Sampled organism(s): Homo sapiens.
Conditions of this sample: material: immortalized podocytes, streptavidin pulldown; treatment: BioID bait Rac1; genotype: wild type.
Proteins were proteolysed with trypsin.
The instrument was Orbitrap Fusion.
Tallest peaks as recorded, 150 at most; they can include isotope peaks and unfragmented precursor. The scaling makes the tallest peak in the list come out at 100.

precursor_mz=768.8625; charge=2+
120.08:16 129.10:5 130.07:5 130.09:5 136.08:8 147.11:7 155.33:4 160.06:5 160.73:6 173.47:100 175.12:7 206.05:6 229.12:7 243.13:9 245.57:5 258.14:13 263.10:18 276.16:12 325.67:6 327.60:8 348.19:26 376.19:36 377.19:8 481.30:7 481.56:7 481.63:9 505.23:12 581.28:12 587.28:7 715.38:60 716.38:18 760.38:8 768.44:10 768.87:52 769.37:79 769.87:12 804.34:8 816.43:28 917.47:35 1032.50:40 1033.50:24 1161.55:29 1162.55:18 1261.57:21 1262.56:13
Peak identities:
| m/z | ion |
|---|---|
| 147.11 | y1 |
| 276.16 | y2 |
| 715.38 | y6 |
| 816.43 | y7 |
| 917.47 | y8 |
| 1032.50 | y9 |
| 1161.55 | y10 |
| 581.28 | y10^2 |
| 263.10 | b2 |
| 376.19 | b3 |
| 505.23 | b4 |
| 1261.57 | b11 |
| 129.10 | y1-18 |
| 130.09 | y1-17 |
| 258.14 | y2-18 |
| 804.34 | b7-18 |
| 348.19 | a3 |
| 768.87 | prec^2 |
| 243.13 | internal-LE |
| 120.08 | immonium F |
| 377.19 | b3 isotope |
| 716.38 | y6 isotope |
| 769.37 | prec^2 isotope |
| 769.87 | prec^2 2nd isotope |
| 1033.50 | y9 isotope |
| 1162.55 | y10 isotope |
Interpretation: [Formyl]-SFLEDTTPARDEK (0.80) or S[Formyl]FLEDTTPARDEK (0.05)
The peaks do not settle the modification site.
From protein: Rab-like protein 6 (RABL6, Q3YEC7)
Location: 402-414
Organism: Homo sapiens
Observed mass: 1535.710 Da